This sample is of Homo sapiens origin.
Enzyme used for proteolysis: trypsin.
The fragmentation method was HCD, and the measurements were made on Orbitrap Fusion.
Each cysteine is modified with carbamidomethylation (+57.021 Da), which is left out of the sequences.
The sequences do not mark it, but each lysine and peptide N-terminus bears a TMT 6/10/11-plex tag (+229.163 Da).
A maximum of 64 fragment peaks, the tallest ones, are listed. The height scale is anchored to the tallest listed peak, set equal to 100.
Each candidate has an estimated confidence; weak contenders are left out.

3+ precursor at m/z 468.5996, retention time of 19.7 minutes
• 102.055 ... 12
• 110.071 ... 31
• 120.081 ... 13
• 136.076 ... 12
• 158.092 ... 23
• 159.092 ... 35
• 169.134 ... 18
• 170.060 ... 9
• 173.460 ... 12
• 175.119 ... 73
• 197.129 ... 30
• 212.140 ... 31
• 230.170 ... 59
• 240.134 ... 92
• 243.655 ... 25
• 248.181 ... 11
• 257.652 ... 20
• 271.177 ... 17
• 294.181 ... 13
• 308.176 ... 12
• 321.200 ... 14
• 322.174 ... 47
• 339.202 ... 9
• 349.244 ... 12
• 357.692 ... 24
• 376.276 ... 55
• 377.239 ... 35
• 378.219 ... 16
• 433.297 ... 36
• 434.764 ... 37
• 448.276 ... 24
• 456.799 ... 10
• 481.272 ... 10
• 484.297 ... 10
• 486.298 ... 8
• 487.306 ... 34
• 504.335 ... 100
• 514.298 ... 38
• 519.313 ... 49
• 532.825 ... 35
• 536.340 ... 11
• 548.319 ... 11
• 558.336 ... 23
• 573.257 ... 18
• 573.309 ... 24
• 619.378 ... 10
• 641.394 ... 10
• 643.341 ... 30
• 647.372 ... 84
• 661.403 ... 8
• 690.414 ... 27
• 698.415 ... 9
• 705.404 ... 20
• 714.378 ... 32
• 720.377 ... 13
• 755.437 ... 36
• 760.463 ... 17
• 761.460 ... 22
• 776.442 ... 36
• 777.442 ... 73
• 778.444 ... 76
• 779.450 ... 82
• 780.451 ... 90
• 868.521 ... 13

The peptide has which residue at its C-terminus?
Lysine, i.e. K.

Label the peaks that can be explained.
m/z 376.276: y1 +K
m/z 504.335: y2 +Q
m/z 690.414: y3 +W
m/z 377.239: b1 +F
m/z 514.298: b2 +H
m/z 257.652: b2²⁺
m/z 643.341: b3 +E
m/z 322.174: b3²⁺
m/z 714.378: b4 +A
m/z 357.692: b4²⁺
m/z 487.306: y2-NH3
m/z 349.244: a1
m/z 486.298: a2
m/z 102.055: imm E
m/z 110.071: imm H
m/z 120.081: imm F
m/z 159.092: imm W
m/z 230.170: intact tag

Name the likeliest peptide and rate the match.
- FHEAWQK (secure)

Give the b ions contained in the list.
b1, b2, b3 and b4.

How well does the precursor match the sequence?
The mass error is +0.5 ppm, as the calculated m/z is 468.5994.